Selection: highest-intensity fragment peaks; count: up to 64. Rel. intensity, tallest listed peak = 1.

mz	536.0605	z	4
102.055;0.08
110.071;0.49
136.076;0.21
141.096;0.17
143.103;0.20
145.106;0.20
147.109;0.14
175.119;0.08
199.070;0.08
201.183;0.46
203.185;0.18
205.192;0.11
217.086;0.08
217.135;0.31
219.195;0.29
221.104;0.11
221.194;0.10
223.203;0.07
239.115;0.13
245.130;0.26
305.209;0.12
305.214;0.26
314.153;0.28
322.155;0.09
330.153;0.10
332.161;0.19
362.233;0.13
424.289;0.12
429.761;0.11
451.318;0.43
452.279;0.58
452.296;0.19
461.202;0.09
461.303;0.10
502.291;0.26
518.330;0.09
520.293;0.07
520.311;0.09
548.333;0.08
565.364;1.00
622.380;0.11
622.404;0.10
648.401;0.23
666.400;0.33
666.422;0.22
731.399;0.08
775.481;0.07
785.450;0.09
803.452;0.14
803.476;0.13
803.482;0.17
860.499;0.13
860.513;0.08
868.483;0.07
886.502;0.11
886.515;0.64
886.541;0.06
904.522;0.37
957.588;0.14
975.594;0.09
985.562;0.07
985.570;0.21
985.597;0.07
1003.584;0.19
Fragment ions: 451.318 y(1) +K(+304.21); 452.279 b(1) +(+304.21)-F; 565.364 b(2) +I; 666.422 b(3) +T; 803.476 b(4) +H; 904.522 b(5) +T; 1003.584 b(6) +V; 502.291 b(6)^2+; 548.333 y(2)-17; 648.401 b(3)-18; 785.450 b(4)-18; 886.515 b(5)-18; 985.570 b(6)-18; 424.289 a(1); 975.594 a(6); 217.135 internal PF-28; 221.104 internal TH-18; 239.115 internal TH; 245.130 internal PF; 332.161 internal PFS; 461.202 internal PFSE; 102.055 Imm-E; 110.071 Imm-H; 305.214 cleaved tag
Assignment: (+304.21)-FITHTVPFSEINK(+304.21) (prob. 55%); or (+304.21)-FITHSIPFSEINK(+304.21) (prob. 25%); or (+304.21)-FITHTVSFPEINK(+304.21) (prob. 15%)
Observed mass: 2140.213 Da

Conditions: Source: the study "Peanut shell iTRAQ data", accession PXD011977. The sample was sourced from Arachis hypogaea. Cleavage enzyme: trypsin. Recorded on TripleTOF 5600.